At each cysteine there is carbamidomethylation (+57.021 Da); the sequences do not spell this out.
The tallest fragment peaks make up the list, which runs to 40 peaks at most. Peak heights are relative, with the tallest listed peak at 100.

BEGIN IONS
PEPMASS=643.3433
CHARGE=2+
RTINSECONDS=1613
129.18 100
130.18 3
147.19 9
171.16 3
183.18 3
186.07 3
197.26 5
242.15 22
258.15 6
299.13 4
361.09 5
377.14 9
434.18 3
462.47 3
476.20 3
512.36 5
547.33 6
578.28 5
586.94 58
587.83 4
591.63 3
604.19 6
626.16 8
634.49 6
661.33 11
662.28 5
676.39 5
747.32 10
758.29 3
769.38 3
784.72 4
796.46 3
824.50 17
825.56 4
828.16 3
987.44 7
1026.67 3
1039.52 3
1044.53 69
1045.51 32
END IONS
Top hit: LKGYYGNITEK (confident)
Mods: none
Elemental formula: C59H92N14O18
Bond coverage: 9 of 10
Source protein: Small ribosomal subunit protein uS4 (rpsD, A9W966)
Protein positions: 58-68
Protein's organism: Methylorubrum extorquens
Peak identities: y1 at 147.19; y3 at 377.14; y5 at 604.19; y6 at 661.33; y7 at 824.50; y8 at 987.44; y9 at 1044.53; y10^2 at 586.94; b2 at 242.15; b3 at 299.13; b7 at 796.46; y1-H2O at 129.18; y2-H2O at 258.15; a4 at 434.18; prec-H2O^2 at 634.49; y6 isotope at 662.28; y7 isotope at 825.56; y9 isotope at 1045.51

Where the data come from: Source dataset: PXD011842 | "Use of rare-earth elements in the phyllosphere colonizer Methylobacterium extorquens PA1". In terms of species, the sample is from Methylorubrum extorquens PA1. Sample conditions: strain: PA1; material: bacterial cells. The protease used was trypsin. Instrument: Orbitrap Fusion; fragmentation: HCD. The fragment scans are low resolution (about ±0.5 m/z).